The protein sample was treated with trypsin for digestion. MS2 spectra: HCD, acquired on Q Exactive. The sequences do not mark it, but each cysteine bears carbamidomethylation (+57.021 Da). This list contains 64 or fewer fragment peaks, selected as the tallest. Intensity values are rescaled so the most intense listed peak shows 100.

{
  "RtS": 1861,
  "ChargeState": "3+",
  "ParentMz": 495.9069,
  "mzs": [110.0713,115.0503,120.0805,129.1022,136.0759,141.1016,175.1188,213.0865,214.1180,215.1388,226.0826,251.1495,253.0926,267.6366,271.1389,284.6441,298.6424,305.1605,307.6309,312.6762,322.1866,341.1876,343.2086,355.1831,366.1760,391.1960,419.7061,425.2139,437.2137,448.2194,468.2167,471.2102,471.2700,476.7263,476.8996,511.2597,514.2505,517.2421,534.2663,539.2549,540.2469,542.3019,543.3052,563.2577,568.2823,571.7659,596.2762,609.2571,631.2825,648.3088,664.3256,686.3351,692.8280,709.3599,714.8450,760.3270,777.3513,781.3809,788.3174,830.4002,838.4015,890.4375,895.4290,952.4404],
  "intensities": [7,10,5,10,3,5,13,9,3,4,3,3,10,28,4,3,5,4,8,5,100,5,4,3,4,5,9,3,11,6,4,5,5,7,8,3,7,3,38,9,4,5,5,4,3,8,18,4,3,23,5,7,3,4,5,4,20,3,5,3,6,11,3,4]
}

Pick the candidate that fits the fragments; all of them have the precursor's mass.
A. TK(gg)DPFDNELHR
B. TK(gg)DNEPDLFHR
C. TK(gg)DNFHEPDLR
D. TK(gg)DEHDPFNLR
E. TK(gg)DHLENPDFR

It is E, TK(gg)DHLENPDFR.

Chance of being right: 99%
Interpreted peaks:
- 175.1188: y1
- 322.1866: y2
- 437.2137: y3
- 534.2663: y4
- 267.6366: y4^2
- 648.3088: y5
- 777.3513: y6
- 890.4375: y7
- 514.2505: y8^2
- 571.7659: y9^2
- 692.8280: y10^2
- 596.2762: b4
- 298.6424: b4^2
- 709.3599: b5
- 355.1831: b5^2
- 838.4015: b6
- 419.7061: b6^2
- 952.4404: b7
- 476.7263: b7^2
- 305.1605: y2-17
- 517.2421: y4-17
- 631.2825: y5-17
- 760.3270: y6-17
- 468.2167: b7-17^2
- 568.2823: a4
- 213.0865: internal PD
- 251.1495: internal HL
- 253.0926: internal DH
- 366.1760: internal DHL
- 110.0713: imm(H)
- 120.0805: imm(F)